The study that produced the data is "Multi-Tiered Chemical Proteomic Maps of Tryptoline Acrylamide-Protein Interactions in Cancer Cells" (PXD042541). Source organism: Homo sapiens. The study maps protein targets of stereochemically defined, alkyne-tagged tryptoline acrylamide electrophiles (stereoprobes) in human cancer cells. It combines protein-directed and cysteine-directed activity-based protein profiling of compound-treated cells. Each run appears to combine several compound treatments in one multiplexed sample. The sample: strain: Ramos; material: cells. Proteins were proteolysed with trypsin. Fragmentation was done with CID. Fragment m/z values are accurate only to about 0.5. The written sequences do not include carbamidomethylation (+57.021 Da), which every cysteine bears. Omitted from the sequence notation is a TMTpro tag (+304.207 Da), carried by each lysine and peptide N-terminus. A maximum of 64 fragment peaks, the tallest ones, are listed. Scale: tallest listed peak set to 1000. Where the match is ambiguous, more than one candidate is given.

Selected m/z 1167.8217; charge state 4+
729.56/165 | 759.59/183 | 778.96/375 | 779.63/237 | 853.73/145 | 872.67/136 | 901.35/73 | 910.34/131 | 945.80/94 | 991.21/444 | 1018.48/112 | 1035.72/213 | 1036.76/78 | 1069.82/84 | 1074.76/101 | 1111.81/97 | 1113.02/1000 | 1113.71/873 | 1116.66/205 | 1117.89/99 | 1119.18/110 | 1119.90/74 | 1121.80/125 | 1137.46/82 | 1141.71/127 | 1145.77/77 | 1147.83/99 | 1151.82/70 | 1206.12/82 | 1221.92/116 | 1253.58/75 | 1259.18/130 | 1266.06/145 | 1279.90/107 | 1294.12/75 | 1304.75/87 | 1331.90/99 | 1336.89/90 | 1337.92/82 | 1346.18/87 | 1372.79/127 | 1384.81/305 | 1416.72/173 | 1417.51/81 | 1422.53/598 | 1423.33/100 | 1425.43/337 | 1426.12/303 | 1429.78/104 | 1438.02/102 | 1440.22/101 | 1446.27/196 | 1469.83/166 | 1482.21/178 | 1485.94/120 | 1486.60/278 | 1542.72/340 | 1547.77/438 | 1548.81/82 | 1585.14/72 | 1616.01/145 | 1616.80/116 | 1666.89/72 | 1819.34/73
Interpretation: ISPETLEQDGTVMLPDCHTEGQNILFTDGEYINQIAASR with an M+1 precursor
Conf.: 0.45
Also possible: ISPETLEQDGTVMLPDCHTEGQN[Deamidated]ILFTDGEYINQIAASR (0.15); ISPETLEQDGTVMLPDCHTEGQ[Deamidated]NILFTDGEYINQIAASR (0.15); ISPETLEQ[Deamidated]DGTVMLPDCHTEGQNILFTDGEYINQIAASR (0.05); other (0.20)
Protein's organism: Homo sapiens
Measured neutral mass: 4667.258 Da (M+1 peak)
Fragment matches (top candidate): 759.59 [y7] | 872.67 [y8] | 945.80 [b6] | 1035.72 [y9] | 1036.76 [y9 13C] | 1074.76 [b7] | 1221.92 [y11] | 1279.90 [b20 2+] | 1336.89 [y12] | 1337.92 [y12 13C] | 1425.43 [y25 2+] | 1438.02 [y13] | 1485.94 [b24 2+] | 1542.72 [b25 2+] | 1585.14 [y14] | 1616.01 [b26 2+] | 1819.34 [b14]